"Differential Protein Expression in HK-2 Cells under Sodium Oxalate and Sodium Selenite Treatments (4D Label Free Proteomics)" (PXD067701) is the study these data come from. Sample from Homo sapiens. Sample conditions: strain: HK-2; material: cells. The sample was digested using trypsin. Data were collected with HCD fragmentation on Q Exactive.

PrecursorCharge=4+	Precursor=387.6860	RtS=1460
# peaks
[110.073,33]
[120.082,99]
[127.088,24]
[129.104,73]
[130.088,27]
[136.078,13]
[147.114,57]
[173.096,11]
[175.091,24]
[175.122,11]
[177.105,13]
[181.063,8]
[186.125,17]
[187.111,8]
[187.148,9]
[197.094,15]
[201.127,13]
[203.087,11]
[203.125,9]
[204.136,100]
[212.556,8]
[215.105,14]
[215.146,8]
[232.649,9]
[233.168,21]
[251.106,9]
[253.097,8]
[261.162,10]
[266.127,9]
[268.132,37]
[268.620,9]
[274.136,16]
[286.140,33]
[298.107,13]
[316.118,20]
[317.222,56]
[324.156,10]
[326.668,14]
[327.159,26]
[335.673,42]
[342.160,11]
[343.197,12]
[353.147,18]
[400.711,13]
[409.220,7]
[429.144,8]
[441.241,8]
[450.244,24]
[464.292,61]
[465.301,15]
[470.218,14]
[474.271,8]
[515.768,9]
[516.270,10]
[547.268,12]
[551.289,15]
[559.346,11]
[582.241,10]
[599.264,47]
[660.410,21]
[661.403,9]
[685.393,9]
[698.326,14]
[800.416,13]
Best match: EDAMAMVDHC[+57.0215]LKK (confidence 99%)
Modified residues: carbamidomethylation on C10; Elemental formula: C63H106N18O21S3; Calculated mass: 1546.6942 Da; Bond coverage: 8 of 12; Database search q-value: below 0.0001; Protein match: Matrin-3 (MATR3, P43243); Residues: 543-555; Observed mass: 1546.715 Da; Stretches of unproven order: E1-D2, H9-K12
Ions assigned:
imm(H): 110.073
y1-H2O: 129.104
y1-NH3: 130.088
y1: 147.114
b3-H2O: 298.107
b3: 316.118
y11⁴⁺: 326.668
y5²⁺: 343.197
y6²⁺: 400.711
b4-H2O: 429.144
y7-H2O²⁺: 441.241
y7²⁺: 450.244
y8²⁺: 515.768
y8²⁺+i: 516.270
y9²⁺: 551.289
y5: 685.393
y6: 800.416